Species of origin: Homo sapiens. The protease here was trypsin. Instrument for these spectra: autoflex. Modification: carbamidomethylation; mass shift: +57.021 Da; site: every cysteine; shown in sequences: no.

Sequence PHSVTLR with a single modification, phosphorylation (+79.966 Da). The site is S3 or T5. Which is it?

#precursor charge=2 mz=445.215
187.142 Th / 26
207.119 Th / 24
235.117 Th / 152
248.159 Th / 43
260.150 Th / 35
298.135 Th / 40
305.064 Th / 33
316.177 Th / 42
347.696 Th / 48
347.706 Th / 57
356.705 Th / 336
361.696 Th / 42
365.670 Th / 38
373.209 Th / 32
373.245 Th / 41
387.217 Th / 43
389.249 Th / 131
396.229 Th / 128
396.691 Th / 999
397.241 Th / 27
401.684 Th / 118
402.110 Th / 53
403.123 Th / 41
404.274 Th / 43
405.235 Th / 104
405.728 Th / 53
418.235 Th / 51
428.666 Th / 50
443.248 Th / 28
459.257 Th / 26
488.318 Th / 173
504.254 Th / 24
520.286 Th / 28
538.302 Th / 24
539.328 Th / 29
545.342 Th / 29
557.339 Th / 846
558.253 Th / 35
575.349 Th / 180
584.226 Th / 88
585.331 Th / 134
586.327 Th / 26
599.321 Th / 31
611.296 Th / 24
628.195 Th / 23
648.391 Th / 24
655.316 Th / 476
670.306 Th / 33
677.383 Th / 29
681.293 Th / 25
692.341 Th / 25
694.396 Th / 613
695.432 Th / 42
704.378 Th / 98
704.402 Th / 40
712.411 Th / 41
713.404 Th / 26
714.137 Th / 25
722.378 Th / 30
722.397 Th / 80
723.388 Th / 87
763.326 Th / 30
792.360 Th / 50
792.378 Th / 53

y3 at 389.249 and y4 at 488.318: consistent with S3, not with T5. The modification is on S3: PHS[+79.9663]VTLR.

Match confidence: confident
Labelled peaks:
- 235.117: b2
- 305.064: int HS[+79.9663]
- 347.706: y6-H3PO4++
- 389.249: y3
- 396.229: parent-H3PO4++
- 396.691: y6++
- 488.318: y4
- 504.254: b5-H3PO4
- 557.339: y5-H3PO4
- 584.226: b5-H2O
- 655.316: y5
- 694.396: y6-H3PO4
- 792.378: y6